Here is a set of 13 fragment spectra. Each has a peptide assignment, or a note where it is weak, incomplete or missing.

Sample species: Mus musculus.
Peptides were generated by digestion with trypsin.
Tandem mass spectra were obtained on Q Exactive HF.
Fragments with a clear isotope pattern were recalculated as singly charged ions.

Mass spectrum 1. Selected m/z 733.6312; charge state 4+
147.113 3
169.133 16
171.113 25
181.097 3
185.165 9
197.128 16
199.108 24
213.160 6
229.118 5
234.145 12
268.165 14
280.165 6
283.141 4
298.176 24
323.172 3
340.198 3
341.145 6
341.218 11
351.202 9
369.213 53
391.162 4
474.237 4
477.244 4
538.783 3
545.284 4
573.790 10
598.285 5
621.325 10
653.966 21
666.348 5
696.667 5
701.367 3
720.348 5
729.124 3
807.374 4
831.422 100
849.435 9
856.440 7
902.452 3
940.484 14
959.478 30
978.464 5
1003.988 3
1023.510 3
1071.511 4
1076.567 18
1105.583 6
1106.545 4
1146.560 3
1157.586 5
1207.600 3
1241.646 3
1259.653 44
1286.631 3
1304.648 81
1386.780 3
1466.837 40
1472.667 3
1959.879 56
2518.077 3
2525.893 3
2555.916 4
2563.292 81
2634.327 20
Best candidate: TPVAPGPPSHFSPNKLPTFGAPGQSLDSK (fairly high, 90%)
Chemical formula: C133H203N35O40
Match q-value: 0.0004
From protein: E3 ubiquitin/ISG15 ligase TRIM25 (Trim25, Q61510)
Residues: 393-421
Fragment matches: 147.113 y1+; 234.145 y2+; 831.422 y8+; 902.452 y9+; 959.478 y10+; 1106.545 y11+; 1207.600 y12+; 1304.648 y13+; 2563.292 y25+; 2634.327 y26+; 199.108 b2+; 298.176 b3+; 369.213 b4+; 1286.631 y13-H2O+; 181.097 b2-H2O+; 280.165 b3-H2O+; 351.202 b4-H2O+; 171.113 a2+; 341.218 a4+; 729.124 parent-H2O++++; 169.133 int PV-CO; 197.128 int PV; 229.118 int LD; 268.165 int PVA; 283.141 int PGQ; 323.172 int APGP; 340.198 int PNK; 474.237 int PTFGA; 598.285 int PGQSLD

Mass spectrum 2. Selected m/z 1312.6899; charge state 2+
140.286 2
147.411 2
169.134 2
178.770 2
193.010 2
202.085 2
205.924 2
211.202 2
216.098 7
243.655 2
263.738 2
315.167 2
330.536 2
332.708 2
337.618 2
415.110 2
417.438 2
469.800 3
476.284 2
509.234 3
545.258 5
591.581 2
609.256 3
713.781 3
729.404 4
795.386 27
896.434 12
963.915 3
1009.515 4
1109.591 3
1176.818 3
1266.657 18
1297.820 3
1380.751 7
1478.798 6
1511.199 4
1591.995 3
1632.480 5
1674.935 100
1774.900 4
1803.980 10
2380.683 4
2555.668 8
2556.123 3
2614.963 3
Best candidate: SQVTEYLEPVVLGTVITPTEYTGK (fairly high, 90%)
Chemical formula: C119H190N26O40
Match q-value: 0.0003
From protein: Translation factor Guf1, mitochondrial (Guf1, Q8C3X4)
Residues: 446-469
Fragment matches: 795.386 y7+; 896.434 y8+; 1009.515 y9+; 1266.657 y12+; 1478.798 y14+; 1674.935 y16+; 1803.980 y17+; 216.098 b2+; 315.167 b3+; 545.258 b5+

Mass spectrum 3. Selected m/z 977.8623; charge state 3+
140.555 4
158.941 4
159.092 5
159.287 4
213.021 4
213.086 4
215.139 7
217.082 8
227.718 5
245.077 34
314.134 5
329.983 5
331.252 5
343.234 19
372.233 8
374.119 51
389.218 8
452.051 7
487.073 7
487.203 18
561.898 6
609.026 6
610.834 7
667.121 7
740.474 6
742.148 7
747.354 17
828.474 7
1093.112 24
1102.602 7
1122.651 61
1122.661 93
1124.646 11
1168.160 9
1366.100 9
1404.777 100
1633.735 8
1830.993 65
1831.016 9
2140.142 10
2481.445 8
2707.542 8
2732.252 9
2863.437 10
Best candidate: DEELLFLQLPDTLPGQPPTQDIKPVK (fairly high, 90%)
Chemical formula: C134H215N31O42
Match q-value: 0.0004
From protein: DNA-directed RNA polymerase III subunit RPC4 (Polr3d, Q91WD1)
Residues: 263-288
Fragment matches: 343.234 y3+; 1122.651 y10+; 1404.777 y13+; 1830.993 y17+; 1093.112 y20++; 245.077 b2+; 374.119 b3+; 487.203 b4+; 747.354 b6+; 217.082 a2+; 213.086 int PD; 215.139 int TL; 314.134 int PDT; 389.218 int FLQ

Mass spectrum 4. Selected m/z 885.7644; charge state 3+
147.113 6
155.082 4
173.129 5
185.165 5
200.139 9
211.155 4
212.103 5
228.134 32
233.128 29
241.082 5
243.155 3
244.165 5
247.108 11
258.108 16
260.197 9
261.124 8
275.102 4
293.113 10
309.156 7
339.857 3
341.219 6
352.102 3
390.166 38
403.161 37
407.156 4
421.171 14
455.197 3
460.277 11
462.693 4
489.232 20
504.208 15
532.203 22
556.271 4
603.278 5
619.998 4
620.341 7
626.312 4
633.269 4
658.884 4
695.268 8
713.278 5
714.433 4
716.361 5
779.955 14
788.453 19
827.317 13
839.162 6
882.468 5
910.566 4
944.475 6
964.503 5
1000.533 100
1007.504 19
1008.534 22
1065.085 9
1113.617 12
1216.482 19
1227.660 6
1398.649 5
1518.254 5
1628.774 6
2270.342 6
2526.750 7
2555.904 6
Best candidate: EYQEYNPYEVLNLDPGATVAEIK (high, 99%)
Chemical formula: C120H179N27O41
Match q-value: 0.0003
From protein: Translocation protein SEC63 homolog (Sec63, Q8VHE0)
Residues: 99-121
Fragment matches: 147.113 y1+; 260.197 y2+; 460.277 y4+; 788.453 y8+; 1000.533 y10+; 1113.617 y11+; 1227.660 y12+; 293.113 b2+; 421.171 b3+; 713.278 b5+; 827.317 b6+; 1216.482 b9+; 275.102 b2-H2O+; 403.161 b3-H2O+; 532.203 b4-H2O+; 695.268 b5-H2O+; 155.082 int PG; 200.139 int LN-CO; 212.103 int NP; 228.134 int LN; 233.128 int PY-CO; 258.108 int QE; 261.124 int PY; 341.219 int LNL; 390.166 int PYE; 407.156 int EYN; 489.232 int PYEV; 504.208 int EYNP; 716.361 int PYEVLN

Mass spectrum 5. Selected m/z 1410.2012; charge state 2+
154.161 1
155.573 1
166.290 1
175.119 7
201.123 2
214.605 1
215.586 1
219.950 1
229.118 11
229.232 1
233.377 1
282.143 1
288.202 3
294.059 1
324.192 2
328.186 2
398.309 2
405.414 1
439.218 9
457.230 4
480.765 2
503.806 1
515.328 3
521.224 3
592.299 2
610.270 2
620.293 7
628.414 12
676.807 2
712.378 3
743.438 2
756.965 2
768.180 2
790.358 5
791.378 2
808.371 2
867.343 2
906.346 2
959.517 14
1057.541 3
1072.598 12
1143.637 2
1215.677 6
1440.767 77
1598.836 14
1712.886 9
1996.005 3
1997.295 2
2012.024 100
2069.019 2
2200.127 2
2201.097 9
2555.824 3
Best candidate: EVLDYSTPTTNGTPEAALSEDINLIR (high, 99%)
Chemical formula: C121H195N31O46
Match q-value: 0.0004
From protein: Signal recognition particle receptor subunit alpha (Srpra, Q9DBG7)
Residues: 256-281
Fragment matches: 175.119 y1+; 288.202 y2+; 515.328 y4+; 628.414 y5+; 743.438 y6+; 959.517 y8+; 1072.598 y9+; 1143.637 y10+; 1440.767 y13+; 1598.836 y15+; 1712.886 y16+; 2012.024 y19+; 229.118 b2+; 457.230 b4+; 620.293 b5+; 808.371 b7+; 712.378 y13-NH3++; 324.192 b3-H2O+; 439.218 b4-H2O+; 790.358 b7-H2O+; 201.123 a2+; 592.299 a5+; 328.186 int VLD

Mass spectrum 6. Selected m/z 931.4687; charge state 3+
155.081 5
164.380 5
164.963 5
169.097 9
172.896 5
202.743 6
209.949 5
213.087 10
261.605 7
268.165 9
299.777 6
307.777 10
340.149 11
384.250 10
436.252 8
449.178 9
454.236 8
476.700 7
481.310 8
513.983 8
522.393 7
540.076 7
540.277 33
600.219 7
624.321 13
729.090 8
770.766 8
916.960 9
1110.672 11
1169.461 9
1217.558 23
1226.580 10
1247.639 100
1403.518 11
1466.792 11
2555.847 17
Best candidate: [+42.0106]-AEPAPAVWPSAPDLTPAPGTPSEAAPPR (low, 60%)
Fragment matches: 540.277 y11++; 1247.639 y13+; 624.321 y13++; 340.149 b3+; 454.236 y9-H2O++; 268.165 int PAV

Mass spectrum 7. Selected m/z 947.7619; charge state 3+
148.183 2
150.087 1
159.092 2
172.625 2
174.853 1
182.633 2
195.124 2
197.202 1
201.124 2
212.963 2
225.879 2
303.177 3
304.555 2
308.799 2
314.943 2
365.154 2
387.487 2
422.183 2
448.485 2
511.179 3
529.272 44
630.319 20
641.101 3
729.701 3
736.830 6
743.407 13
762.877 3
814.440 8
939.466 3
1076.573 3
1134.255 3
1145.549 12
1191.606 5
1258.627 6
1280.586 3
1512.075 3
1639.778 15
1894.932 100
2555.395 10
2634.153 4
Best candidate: ENSSEMDYLENATVIDESALTPEQR (fairly high, 90%)
Chemical formula: C117H185N31O49S
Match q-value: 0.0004
From protein: Terminal uridylyltransferase 4 (Tut4, B2RX14)
Residues: 270-294
Fragment matches: 303.177 y2+; 529.272 y4+; 630.319 y5+; 743.407 y6+; 814.440 y7+; 1145.549 y10+; 1258.627 y11+

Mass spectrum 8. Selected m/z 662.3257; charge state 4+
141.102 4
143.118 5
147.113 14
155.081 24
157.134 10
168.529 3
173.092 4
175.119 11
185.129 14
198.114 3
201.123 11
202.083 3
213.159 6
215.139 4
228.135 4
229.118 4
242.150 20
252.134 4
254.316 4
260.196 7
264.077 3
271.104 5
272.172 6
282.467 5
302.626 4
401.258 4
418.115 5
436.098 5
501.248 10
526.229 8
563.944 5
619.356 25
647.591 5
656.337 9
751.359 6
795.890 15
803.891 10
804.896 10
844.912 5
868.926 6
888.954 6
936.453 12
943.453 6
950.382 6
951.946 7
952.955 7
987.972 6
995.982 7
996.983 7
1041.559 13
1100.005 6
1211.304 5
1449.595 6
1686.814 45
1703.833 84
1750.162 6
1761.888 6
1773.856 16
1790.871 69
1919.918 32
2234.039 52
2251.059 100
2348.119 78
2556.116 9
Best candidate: LQGAKDISSSC[+57.0215]SLAATLESDATHQR (medium, 70%)
Fragment matches: 175.119 y1+; 2348.119 y22+; 242.150 b2+; 795.890 b16++; 1703.833 b17+; 1919.918 b19+; 1686.814 b17-NH3+; 951.946 b19-NH3++

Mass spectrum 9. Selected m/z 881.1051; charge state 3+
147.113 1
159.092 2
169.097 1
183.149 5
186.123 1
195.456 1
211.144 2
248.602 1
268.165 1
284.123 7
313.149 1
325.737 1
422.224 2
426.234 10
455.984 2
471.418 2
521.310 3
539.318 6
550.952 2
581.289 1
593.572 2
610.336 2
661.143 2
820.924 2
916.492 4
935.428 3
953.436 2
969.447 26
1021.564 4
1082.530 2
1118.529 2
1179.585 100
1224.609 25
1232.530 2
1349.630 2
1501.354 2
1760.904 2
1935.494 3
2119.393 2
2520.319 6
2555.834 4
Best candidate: YSWTSQLSPADLIPLGGSTSASSSTK (fairly high, 90%)
Chemical formula: C115H181N29O42
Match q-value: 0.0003
From protein: DNA polymerase subunit gamma-1 (Polg, P54099)
Residues: 216-241
Fragment matches: 147.113 y1+; 422.224 y4+; 969.447 y11+; 1082.530 y12+; 1179.585 y13+; 953.436 b8+; 1349.630 b12+; 159.092 y3-H2O++; 581.289 y13-H2O++; 935.428 b8-H2O+; 169.097 int PA; 183.149 int IP-CO; 211.144 int IP; 268.165 int PLG; 284.123 int PAD; 426.234 int QLSP

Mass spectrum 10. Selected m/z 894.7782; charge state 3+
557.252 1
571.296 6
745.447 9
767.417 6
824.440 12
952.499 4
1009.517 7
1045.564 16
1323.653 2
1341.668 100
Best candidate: DGTINLSEFQHVISRSPDFASSFK (low, 60%)
Fragment matches: 571.296 y10++; 1341.668 b12+; 1323.653 b12-H2O+

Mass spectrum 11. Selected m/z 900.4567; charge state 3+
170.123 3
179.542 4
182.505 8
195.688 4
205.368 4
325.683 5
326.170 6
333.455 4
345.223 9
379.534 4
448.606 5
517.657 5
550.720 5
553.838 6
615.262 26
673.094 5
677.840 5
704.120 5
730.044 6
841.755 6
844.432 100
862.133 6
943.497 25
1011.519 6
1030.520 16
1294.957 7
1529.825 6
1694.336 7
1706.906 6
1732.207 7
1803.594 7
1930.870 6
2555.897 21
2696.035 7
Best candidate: TKVENGEGTIPVESSDIVPTWDGIR (low, 60%)
Fragment matches: 345.223 y3+; 844.432 y7+; 943.497 y8+; 677.840 b13++; 1011.519 b10-H2O+; 326.170 int PVE; 615.262 int PVESSD

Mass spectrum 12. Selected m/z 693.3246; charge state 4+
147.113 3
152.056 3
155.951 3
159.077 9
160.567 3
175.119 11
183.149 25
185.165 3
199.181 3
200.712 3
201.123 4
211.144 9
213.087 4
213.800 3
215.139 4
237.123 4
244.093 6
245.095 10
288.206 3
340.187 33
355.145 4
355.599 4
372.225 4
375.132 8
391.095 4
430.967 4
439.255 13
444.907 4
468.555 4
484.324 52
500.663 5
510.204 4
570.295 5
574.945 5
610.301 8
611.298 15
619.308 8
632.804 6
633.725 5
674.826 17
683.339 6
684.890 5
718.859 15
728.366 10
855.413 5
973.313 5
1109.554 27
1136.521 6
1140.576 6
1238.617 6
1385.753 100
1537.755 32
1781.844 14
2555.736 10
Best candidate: SAMPIEVMMNETAQQNMENHPVIR (fairly high, 90%)
Chemical formula: C114H188N34O38S4
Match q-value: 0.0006
From protein: Cleavage stimulation factor subunit 1 (Cstf1, Q99LC2)
Residues: 144-167
Fragment matches: 175.119 y1+; 288.206 y2+; 484.324 y4+; 1109.554 y9+; 619.308 y10++; 683.339 y11++; 718.859 y12++; 1537.755 y13+; 159.077 b2+; 728.366 b7+; 610.301 y10-H2O++; 674.826 y11-NH3++; 340.187 int PIE; 375.132 int MNE; 439.255 int PIEV; 570.295 int PIEVM

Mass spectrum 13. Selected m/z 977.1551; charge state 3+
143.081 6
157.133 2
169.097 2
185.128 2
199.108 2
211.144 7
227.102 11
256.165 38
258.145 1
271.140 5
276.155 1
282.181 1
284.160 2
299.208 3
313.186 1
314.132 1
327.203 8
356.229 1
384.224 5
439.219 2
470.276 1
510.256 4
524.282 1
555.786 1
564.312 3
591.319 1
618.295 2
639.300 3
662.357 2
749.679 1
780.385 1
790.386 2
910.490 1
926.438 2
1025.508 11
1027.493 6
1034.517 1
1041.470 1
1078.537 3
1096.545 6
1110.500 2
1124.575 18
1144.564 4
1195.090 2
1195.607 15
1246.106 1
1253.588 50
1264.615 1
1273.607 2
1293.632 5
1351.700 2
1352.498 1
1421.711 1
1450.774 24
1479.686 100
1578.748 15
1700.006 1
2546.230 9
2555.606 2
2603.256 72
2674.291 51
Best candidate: AALAGGTTMIIDHVVPEPESSLTEAYEK (fairly high, 90%)
Chemical formula: C128H205N31O45S
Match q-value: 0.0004
From protein: Dihydropyrimidinase-related protein 3 (Dpysl3, Q62188)
Residues: 95-122
Fragment matches: 276.155 y2+; 439.219 y3+; 510.256 y4+; 639.300 y5+; 1027.493 y9+; 1253.588 y11+; 1479.686 y13+; 1578.748 y14+; 1078.537 y19++; 2546.230 y23+; 2603.256 y24+; 2674.291 y25+; 143.081 b2+; 256.165 b3+; 327.203 b4+; 384.224 b5+; 1351.700 b14+; 1450.774 b15+; 258.145 y2-H2O+; 618.295 y11-H2O++; 1264.615 y23-H2O++; 524.282 b7-H2O+; 299.208 a4+; 356.229 a5+; 157.133 int AL-CO; 185.128 int AL; 199.108 int PE-CO; 227.102 int PE; 313.186 int ALAG; 314.132 int PES